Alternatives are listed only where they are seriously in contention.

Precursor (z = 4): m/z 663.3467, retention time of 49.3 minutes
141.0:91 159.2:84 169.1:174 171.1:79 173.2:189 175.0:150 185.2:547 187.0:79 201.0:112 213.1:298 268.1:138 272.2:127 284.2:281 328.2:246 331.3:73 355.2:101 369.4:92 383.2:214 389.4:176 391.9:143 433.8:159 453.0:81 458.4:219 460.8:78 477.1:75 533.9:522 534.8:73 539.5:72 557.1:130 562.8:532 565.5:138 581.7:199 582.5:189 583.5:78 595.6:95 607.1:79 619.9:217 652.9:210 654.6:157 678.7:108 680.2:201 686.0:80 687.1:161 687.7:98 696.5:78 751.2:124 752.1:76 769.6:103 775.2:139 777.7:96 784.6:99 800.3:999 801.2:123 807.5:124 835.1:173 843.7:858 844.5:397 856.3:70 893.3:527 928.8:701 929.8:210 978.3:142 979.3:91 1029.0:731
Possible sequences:
- VLDPAVTVAVSPESTEAKPSEPDRR: 0.99
Modified residues: none
Calculated monoisotopic mass: 2649.3610 Da
Mass error: -1.2 ppm
Precursor neutral mass: 2649.358 Da
Residues the ladder does not order: V1-L2, P4-V6, S14-K18, P19-E21, P22-D23
Peak labels: 800.3: y14^2, 843.7: y15^2, 1029.0: y19^2, 928.8: y17^2, 185.2: a2, 562.8: y15^3, 893.3: y16^2, 533.9: y14^3, 213.1: b2, 328.2: b3, 458.4: y12^3, 687.1: y12^2, 175.0: y1, 978.3: y18^2, 775.2: y22^3, 272.2: y4^2, 751.2: y13^2, 696.5: b7, 331.3: y2, 856.3: y7

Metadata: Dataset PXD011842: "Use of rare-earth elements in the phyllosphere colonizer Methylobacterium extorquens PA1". The sample is from Methylorubrum extorquens PA1. Recorded for this sample: strain: PA1; material: bacterial cells. enzyme=trypsin. These are HCD spectra acquired on Orbitrap Fusion. Fragment tolerance: 0.5 m/z.